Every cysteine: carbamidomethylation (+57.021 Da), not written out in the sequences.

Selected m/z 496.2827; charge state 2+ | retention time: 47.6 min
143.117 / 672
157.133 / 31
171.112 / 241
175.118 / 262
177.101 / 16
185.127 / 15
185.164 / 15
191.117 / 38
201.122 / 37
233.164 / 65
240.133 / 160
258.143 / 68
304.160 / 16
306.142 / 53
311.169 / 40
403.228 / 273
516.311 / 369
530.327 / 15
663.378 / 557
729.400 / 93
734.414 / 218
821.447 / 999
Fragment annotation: a2+ (143.117), b2+ (171.112), y1+ (175.118), int(LS) (201.122), b3-H2O+ (240.133), b3+ (258.143), y2+ (304.160), int(SAF) (306.142), b4-H2O+ (311.169), y3+ (403.228), y4+ (516.311), y5+ (663.378), y6+ (734.414), y7+ (821.447)
Interpretation: GLSAFLVER (0.50) / GISAFIVER (0.50)
Mass alone cannot separate the I and L versions.

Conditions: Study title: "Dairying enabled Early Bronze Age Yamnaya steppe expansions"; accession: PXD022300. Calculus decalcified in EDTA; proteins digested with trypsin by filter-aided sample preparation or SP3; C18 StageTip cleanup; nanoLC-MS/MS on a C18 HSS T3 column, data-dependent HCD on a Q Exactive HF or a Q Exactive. Sample details: organism: Homo sapiens; material: dental calculus (ancient). The protease here was trypsin. The measurements were made on Q Exactive HF.